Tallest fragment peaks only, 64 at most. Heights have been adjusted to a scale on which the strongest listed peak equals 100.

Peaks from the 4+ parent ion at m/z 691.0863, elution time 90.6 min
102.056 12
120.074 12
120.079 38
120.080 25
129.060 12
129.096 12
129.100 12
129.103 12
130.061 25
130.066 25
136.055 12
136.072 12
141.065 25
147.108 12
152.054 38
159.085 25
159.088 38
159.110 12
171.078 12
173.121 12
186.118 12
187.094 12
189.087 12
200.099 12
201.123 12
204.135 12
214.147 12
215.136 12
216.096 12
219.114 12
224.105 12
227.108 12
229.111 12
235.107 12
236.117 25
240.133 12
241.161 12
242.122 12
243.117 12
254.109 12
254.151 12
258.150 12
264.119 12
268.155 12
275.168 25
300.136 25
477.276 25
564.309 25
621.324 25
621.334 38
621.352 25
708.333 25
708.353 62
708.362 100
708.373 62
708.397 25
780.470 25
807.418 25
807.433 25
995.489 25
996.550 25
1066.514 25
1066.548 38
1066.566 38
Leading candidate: GAASTLSESWVGDFSTVASTVSGSTTAGK
Reliability: highly likely, 90%
Next best: nothing close
Mods: none; Mass error: +2.6 ppm; Matched intensity: 24%; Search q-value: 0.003; Protein match: Maintenance of Photosystem II under High light 2 C-terminal domain-containing protein (CHLRE_06g256250v5, A8HY43); Location: 121-149; Observed mass: 2760.316 Da; Residues the ladder does not order: G1-A3, S4-V17, S19-T20, G28-K29
Identified fragments:
y2 +GK 204.14
y3 +A 275.17
y5 +TT 477.28
y6 +S 564.31
y7 +G 621.32
y8 +S 708.35
y9 +V 807.42
y11 +ST 995.49
y12 +A 1066.55
b3 +GAA 200.10
y1-H2O 129.10
y3-NH3 258.15
imm E 102.06
imm F 120.08

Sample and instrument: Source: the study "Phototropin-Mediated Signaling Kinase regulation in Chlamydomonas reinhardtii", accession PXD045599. The sample comes from Chlamydomonas reinhardtii. Phosphoproteomics of Chlamydomonas reinhardtii wild type and phototropin mutant cells to find kinases in the phototropin signaling pathway. Cells were dark acclimated and then exposed to blue light. Digested with trypsin. Measurements were performed with TripleTOF 5600 as the instrument.